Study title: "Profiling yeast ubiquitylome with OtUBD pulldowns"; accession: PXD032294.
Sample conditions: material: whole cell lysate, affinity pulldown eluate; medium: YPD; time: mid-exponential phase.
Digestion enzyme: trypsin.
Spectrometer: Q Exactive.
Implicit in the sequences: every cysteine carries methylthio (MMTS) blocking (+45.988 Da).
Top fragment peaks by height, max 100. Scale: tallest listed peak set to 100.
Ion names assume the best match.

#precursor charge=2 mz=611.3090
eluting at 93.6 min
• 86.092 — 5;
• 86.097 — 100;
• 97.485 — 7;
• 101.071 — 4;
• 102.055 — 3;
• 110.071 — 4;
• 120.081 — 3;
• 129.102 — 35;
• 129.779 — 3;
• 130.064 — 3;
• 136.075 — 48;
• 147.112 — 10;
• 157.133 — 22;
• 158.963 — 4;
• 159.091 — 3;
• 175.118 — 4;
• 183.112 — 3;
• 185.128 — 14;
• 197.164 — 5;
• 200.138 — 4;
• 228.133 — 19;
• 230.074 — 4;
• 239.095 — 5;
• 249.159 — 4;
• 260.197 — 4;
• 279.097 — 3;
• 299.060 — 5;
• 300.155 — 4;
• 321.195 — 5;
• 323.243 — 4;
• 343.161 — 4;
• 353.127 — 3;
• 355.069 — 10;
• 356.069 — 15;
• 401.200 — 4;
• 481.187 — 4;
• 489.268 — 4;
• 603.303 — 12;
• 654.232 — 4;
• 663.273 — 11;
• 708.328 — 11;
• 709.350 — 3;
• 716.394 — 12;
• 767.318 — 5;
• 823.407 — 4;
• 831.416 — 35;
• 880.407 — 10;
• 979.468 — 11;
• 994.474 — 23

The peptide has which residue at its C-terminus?
Lysine (K).

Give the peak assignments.
86.097 → Imm-L/I
129.102 → y1-H2O
136.075 → Imm-Y
147.112 → y1
200.138 → a3
228.133 → b3
230.074 → internal ND
260.197 → y2
279.097 → internal YD
343.161 → internal DIN
489.268 → y4
603.303 → y5
716.394 → y6
831.416 → y7
994.474 → y8

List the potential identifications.
GGLYDINDNLK
Certainty: 99%
Could also be: n/a

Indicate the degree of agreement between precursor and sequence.
Using the theoretical m/z of 611.3091, one obtains an error of -0.2 ppm.

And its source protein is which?
Saccharolysin (PRD1, P25375), residues 682 to 692.